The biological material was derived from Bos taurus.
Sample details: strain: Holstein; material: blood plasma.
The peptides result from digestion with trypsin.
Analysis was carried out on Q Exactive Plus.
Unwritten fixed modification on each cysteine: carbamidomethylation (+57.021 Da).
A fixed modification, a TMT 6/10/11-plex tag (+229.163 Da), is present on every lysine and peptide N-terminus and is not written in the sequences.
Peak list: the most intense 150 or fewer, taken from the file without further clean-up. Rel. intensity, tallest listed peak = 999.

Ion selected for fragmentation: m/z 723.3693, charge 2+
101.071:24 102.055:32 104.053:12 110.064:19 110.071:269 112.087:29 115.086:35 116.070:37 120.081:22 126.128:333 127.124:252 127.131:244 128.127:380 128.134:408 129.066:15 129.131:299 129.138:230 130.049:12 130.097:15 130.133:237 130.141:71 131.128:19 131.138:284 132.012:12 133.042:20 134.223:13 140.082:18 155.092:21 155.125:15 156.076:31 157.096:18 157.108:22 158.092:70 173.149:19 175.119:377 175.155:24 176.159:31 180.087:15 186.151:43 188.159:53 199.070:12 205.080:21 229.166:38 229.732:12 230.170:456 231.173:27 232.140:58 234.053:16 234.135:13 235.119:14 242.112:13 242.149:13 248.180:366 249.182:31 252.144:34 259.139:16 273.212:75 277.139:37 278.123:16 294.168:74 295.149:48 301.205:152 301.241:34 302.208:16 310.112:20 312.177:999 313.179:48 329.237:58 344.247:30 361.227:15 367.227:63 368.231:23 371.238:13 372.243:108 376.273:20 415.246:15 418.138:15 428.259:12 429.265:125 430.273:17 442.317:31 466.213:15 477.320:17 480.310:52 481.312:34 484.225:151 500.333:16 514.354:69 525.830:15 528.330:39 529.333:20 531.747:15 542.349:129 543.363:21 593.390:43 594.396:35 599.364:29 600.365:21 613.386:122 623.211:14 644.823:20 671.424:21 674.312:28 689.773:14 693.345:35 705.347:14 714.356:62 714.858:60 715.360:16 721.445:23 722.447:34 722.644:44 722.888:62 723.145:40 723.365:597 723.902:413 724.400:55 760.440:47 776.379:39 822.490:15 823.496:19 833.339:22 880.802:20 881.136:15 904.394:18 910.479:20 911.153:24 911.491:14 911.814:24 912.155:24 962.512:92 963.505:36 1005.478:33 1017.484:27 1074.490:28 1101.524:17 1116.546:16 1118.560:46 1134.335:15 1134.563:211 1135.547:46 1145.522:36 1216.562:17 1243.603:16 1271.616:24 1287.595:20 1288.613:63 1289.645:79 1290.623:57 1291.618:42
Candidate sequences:
- AAGLAFSDGDHR (confidence 99%)
Modifications: only the fixed ones; Elemental formula: C59[13C]4H97N18[15N]O20; Monoisotopic mass: 1444.7262 Da; Cleavages seen: 8 of 11; Precursor neutral mass: 1444.724 Da
Peak assignments:
ion	m/z
y2	312.177
parent²⁺	723.365
tag ion	230.170
tag reporter	128.134
tag reporter	128.127
y1	175.119
tag reporter	126.128
tag reporter	129.131
tag reporter	131.138
imm H	110.071
tag reporter	127.124
tag reporter	127.131
tag reporter	130.133
tag reporter	129.138
b10	1134.563
b1	301.205
y4	484.225
b4	542.349
b3	429.265
b5	613.386
b2	372.243
b8	962.512
a1	273.212
y2-H2O	294.168
tag reporter	130.141
y1-NH3	158.092
a4	514.354
parent-H2O²⁺	714.356
parent-H2O²⁺ 13C	714.858
y2-NH3	295.149
y2 13C	313.179
y11	1145.522
a2	344.247
imm R-NH3	112.087
y10	1074.490
tag ion 13C	231.173
y9	1017.484
AG-CO internal	101.071
b11	1271.616
imm F	120.081
y1-H2O	157.108
GDH internal	310.112
y8	904.394
parent-H2O²⁺ 13C2	715.360
b10-H2O	1116.546
b1 13C	302.208
y4-H2O	466.213
AG internal	129.066
AGL internal	242.149